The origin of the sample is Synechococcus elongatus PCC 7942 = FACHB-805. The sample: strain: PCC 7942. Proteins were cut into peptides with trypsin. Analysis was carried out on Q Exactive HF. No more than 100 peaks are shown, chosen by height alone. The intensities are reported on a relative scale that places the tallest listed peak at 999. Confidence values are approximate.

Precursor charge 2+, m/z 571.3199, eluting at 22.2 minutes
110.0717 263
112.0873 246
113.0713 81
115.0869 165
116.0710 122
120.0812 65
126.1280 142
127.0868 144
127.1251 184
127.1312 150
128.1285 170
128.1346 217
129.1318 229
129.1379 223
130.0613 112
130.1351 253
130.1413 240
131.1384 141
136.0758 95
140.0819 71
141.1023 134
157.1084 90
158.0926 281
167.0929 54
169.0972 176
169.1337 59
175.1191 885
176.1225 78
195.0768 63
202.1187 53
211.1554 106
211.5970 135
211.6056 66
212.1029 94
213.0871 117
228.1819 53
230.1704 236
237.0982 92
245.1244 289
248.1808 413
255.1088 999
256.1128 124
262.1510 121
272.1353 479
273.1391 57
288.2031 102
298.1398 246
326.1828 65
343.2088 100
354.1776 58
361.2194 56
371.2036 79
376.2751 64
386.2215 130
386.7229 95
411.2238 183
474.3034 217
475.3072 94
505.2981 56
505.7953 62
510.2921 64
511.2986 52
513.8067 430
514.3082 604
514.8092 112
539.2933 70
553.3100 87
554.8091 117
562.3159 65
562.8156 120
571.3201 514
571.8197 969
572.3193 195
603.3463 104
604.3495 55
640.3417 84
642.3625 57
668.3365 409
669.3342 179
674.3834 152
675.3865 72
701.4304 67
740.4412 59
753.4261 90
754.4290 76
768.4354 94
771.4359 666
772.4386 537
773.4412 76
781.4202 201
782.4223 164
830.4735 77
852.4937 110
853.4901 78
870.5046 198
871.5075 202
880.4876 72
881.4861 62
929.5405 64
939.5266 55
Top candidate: DRVPAELVSR (confidence 99%)
Calculated mass: 1140.6251 Da | Error: +0.1 ppm | Intensity explained: 68% | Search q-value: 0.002 | Protein: Cytochrome b6-f complex subunit PetP (Synpcc7942_2086, Q31LF3) | Position in protein: 14-23 | Taxon: Synechococcus elongatus | Neutral mass: 1140.625 Da | Stretches of unproven order: none
Interpreted peaks:
- 175.12: y1
- 262.15: y2
- 361.22: y3
- 474.30: y4
- 603.35: y5
- 674.38: y6
- 771.44: y7
- 386.22: y7 2+
- 870.50: y8
- 513.81: y9 2+
- 272.14: b2
- 371.20: b3
- 539.29: b5
- 668.34: b6
- 781.42: b7
- 880.49: b8
- 157.11: y1-H2O
- 158.09: y1-NH3
- 245.12: y2-NH3
- 753.43: y7-H2O
- 852.49: y8-H2O
- 505.30: y9-NH3 2+
- 255.11: b2-NH3
- 354.18: b3-NH3
- 343.21: a3
- 511.30: a5
- 640.34: a6
- 562.32: prec-H2O 2+
- 571.32: prec 2+
- 141.10: internal PA-CO
- 169.10: internal PA
- 298.14: internal PAE
- 411.22: internal PAEL
- 510.29: internal PAELV
- 112.09: immonium R-NH3
- 126.13: reporter
- 127.13: reporter
- 127.13: reporter
- 128.13: reporter
- 128.13: reporter
- 129.13: reporter
- 129.14: reporter
- 130.14: reporter
- 130.14: reporter
- 131.14: reporter
- 176.12: y1 13C
- 256.11: b2-NH3 13C
- 273.14: b2 13C
- 386.72: y7 2+ 13C
- 475.31: y4 13C
- 505.80: y9-NH3 2+ 13C
- 604.35: y5 13C
- 669.33: b6 13C
- 675.39: y6 13C
- 754.43: y7-H2O 13C
- 772.44: y7 13C
- 773.44: y7 13C2
- 782.42: b7 13C
- 853.49: y8-H2O 13C
- 871.51: y8 13C
- 881.49: b8 13C